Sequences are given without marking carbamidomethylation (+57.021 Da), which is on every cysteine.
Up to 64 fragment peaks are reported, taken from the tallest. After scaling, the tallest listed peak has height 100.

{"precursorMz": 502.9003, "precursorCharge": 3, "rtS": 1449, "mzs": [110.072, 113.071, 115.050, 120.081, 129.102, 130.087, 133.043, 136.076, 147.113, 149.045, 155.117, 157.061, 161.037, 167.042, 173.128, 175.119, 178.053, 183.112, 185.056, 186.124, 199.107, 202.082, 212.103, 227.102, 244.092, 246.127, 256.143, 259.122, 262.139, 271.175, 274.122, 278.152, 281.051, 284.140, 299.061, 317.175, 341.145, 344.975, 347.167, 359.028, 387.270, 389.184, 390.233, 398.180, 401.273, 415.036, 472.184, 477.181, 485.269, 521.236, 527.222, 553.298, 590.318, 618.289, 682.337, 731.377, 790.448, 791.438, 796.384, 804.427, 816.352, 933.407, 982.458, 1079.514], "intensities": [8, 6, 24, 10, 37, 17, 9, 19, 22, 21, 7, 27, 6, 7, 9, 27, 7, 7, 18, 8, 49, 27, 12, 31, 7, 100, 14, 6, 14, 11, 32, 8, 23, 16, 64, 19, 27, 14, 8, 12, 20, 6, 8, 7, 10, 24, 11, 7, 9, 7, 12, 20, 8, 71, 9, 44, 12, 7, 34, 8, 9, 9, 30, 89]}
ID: SNPEPWNEYKDK (firm)
Modifications: none | Molecular formula: C67H95N17O23 | Calculated mass: 1505.6787 Da | Precursor mass error: +0.3 ppm | Share of listed intensity explained: 31% | Backbone bonds with an ion: 9 of 11 | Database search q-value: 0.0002 | Protein match: Cytochrome c oxidase subunit NDUFA4 (552809, A0A7M7GZJ3) | Species: Apis mellifera | Order not shown by the fragments: S1-N2, P3-E4
Assigned peaks:
1079.514 y8
129.102 y1-H2O
796.384 y6
982.458 y7
341.145 int. NPE
202.082 b2
147.113 y1
553.298 y4
136.076 Imm-Y
185.056 b2-NH3
130.087 y1-NH3
262.139 y2
527.222 int. EPWN
682.337 y5
390.233 y3
398.180 int. PWN

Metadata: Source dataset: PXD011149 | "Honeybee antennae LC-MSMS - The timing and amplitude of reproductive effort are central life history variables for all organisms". Source organism: Apis mellifera. Proteins were proteolysed with trypsin. The data come from Q Exactive.